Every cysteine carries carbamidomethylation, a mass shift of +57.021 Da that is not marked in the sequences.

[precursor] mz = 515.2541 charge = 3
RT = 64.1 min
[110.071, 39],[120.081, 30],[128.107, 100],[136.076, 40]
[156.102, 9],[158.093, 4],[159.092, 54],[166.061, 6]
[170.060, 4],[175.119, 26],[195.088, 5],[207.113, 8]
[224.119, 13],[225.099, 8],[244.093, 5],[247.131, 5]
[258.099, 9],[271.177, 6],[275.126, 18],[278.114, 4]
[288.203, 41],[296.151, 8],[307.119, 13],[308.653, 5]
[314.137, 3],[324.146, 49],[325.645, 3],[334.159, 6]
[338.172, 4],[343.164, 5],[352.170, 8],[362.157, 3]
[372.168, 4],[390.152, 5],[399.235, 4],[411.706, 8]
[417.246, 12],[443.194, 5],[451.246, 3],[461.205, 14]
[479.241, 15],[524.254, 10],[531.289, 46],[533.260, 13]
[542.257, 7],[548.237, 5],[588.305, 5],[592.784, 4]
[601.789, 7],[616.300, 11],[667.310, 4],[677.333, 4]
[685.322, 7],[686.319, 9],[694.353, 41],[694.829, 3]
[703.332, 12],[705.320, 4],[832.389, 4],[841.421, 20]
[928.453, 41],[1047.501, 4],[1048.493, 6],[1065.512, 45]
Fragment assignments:
128.107 → a(1)
159.092 → imm. W
324.146 → internal WH
531.289 → y(4)
1065.512 → y(8)
288.203 → y(2)
694.353 → y(5)
928.453 → y(7)
136.076 → imm. Y
110.071 → imm. H
120.081 → imm. F
175.119 → y(1)
841.421 → y(6)
275.126 → internal HH
479.241 → b(3)
461.205 → internal WHH
533.260 → y(8)^2
417.246 → y(3)
703.332 → b(5)
616.300 → b(4)
524.254 → y(8)-H2O^2
156.102 → b(1)
686.319 → y(10)-NH3^2
225.099 → internal HS
352.170 → b(5)^2
296.151 → internal WH-CO
601.789 → y(9)^2
685.322 → b(10)^2
1048.493 → y(8)-NH3
271.177 → y(2)-NH3
244.093 → internal NE
308.653 → b(4)^2
247.131 → internal HH-CO
343.164 → b(5)-H2O^2
548.237 → internal WHHS
588.305 → a(4)
158.093 → y(1)-NH3
399.235 → y(3)-H2O
1047.501 → y(8)-H2O
278.114 → internal YN
832.389 → b(6)-H2O
372.168 → internal HSF
592.784 → y(9)-H2O^2
451.246 → a(3)
362.157 → internal HHS
694.829 → y(10)^2
Call: [+42.0106]-IWHHSFYNELR
Probability correct: 99%
Also possible: none close
PTMs: acetylation on the N-terminus
Measured neutral mass: 1542.740 Da

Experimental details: Material from Homo sapiens was analysed. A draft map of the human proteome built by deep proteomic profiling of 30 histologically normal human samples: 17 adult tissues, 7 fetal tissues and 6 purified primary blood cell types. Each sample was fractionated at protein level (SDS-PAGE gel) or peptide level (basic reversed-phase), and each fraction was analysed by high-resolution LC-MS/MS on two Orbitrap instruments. The sample: clinical group: histologically normal; time: adult; material: urinary bladder; extract: basic reversed-phase peptide fractionation; method: basic reversed-phase fractionation, LTQ Orbitrap Elite; fraction: 05. The enzyme used for digestion was trypsin. Fragmentation used: HCD.